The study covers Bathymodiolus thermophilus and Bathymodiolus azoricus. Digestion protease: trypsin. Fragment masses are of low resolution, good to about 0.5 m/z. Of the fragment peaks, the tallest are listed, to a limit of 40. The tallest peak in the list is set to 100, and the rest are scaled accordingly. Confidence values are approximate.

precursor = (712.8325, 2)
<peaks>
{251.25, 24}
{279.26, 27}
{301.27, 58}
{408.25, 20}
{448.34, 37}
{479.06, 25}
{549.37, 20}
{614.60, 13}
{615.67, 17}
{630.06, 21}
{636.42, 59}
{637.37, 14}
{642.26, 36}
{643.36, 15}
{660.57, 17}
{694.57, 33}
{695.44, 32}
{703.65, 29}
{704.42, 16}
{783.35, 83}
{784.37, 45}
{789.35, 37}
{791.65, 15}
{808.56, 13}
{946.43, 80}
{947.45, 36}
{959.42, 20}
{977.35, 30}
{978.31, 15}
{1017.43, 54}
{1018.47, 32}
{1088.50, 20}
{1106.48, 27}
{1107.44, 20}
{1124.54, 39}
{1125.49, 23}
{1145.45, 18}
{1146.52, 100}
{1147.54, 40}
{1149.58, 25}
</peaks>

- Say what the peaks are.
  251.25 [a(2)] | 279.26 [b(2)] | 301.27 [y(3)] | 408.25 [b(3)] | 448.34 [y(4)] | 479.06 [b(4)] | 549.37 [y(5)] | 636.42 [y(6)] | 637.37 [y(6) iso1] | 642.26 [b(5)] | 643.36 [b(5) iso1] | 703.65 [prec-H2O++] | 783.35 [y(7)] | 784.37 [y(7) iso1] | 789.35 [b(6)] | 946.43 [y(8)] | 947.45 [y(8) iso1] | 959.42 [b(8)-H2O] | 977.35 [b(8)] | 978.31 [b(8) iso1] | 1017.43 [y(9)] | 1018.47 [y(9) iso1] | 1106.48 [b(9)-H2O] | 1107.44 [b(9)-H2O iso1] | 1124.54 [b(9)] | 1125.49 [b(9) iso1] | 1146.52 [y(10)] | 1147.54 [y(10) iso1]

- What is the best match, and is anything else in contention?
  FMEAYFSTFPGK
Certainty: firm

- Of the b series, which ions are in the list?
  b2, b3, b4, b5, b6, b8 and b9.

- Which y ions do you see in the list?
  y3, y4, y5, y6, y7, y8, y9 and y10.